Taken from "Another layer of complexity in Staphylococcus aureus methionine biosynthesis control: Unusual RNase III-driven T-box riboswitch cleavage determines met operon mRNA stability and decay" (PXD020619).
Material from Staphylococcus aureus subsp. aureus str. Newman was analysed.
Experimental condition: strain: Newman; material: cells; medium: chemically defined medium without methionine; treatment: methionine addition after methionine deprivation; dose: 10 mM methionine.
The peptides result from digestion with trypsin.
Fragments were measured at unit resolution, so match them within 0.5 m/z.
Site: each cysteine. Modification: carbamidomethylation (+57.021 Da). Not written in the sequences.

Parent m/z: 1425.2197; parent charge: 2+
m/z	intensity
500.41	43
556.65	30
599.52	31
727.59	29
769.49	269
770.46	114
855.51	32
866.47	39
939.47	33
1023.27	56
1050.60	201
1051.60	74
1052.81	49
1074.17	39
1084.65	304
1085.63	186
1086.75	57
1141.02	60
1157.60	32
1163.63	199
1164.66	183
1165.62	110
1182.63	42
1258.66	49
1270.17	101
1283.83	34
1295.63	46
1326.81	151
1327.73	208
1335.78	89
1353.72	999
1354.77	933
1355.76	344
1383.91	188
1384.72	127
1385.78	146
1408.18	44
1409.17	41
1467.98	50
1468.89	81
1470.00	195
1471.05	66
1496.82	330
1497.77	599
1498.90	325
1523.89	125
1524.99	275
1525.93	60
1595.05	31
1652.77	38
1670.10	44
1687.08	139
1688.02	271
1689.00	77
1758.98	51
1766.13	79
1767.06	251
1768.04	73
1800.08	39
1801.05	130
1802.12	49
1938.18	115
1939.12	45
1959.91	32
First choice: ALQAWDIDHLYGIPGDSIDAVVDSLR[Label:13C(6)15N(4)]
ID confidence: 90%
PTMs: a heavy SILAC label on R26 | Calculated mass: 2848.4271 Da | Mass error: -0.8 ppm | Backbone bonds with an ion: 9 of 25 | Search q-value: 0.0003 | Protein match: Pyruvate oxidase (poxB, A0A0H3KIX5) | Position in protein: 13-38 | Precursor neutral mass: 2848.425 Da
Assignments:
* 500.41 = y4
* 599.52 = y5
* 769.49 = y7
* 866.47 = y8-H2O
* 1050.60 = b9
* 1051.60 = b9 M+1
* 1074.17 = y20-H2O(2+)
* 1084.65 = y10
* 1085.63 = y10 M+1
* 1163.63 = b10
* 1164.66 = b10 M+1
* 1182.63 = y11-NH3
* 1326.81 = b11
* 1335.78 = y13-H2O
* 1353.72 = y13
* 1354.77 = y13 M+1
* 1383.91 = b12
* 1384.72 = b12 M+1
* 1468.89 = a13
* 1496.82 = b13
* 1523.89 = y15
* 1687.08 = y16
* 1766.13 = b16
* 1800.08 = y17